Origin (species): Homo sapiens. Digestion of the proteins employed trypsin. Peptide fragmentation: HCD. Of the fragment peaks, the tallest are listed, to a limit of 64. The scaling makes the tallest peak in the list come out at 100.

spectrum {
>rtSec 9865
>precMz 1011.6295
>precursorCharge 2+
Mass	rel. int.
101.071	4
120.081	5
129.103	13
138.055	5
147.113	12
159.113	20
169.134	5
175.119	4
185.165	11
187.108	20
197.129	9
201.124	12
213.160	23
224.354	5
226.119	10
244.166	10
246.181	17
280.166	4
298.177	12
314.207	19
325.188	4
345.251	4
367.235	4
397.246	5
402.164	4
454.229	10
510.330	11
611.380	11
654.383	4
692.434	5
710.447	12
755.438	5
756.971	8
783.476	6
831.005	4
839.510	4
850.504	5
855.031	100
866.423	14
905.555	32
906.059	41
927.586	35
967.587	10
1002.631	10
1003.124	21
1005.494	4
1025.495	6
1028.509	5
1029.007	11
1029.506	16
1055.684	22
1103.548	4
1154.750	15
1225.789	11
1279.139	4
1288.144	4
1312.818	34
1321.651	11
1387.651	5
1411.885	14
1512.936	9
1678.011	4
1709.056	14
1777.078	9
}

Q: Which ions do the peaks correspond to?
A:
855.03,y17 2+
906.06,y18 2+ isotope
927.59,y9
1312.82,y13
905.56,y18 2+
213.16,b2
1055.68,y10
1003.12,precursor-NH3 2+
187.11,int VS
159.11,int VS-CO
314.21,b3
246.18,y2
1154.75,y11
1411.89,y14
1709.06,y17
129.10,y1-H2O
298.18,int VTP
147.11,y1
710.45,b7
201.12,int VT
185.17,a2
611.38,b6
510.33,b5
1225.79,y12
967.59,b10
1002.63,precursor-H2O 2+
1512.94,y15
1777.08,b18
197.13,int PV
756.97,y15 2+
169.13,int PV-CO
850.50,b9-H2O
692.43,b7-H2O
397.25,int VTPV
345.25,y3
839.51,b17 2+
280.17,int VTP-H2O
1678.01,b17
831.01,b17-NH3 2+

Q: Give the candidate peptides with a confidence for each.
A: LVTPVTVSAVKPAVTTLVVK, probability 99%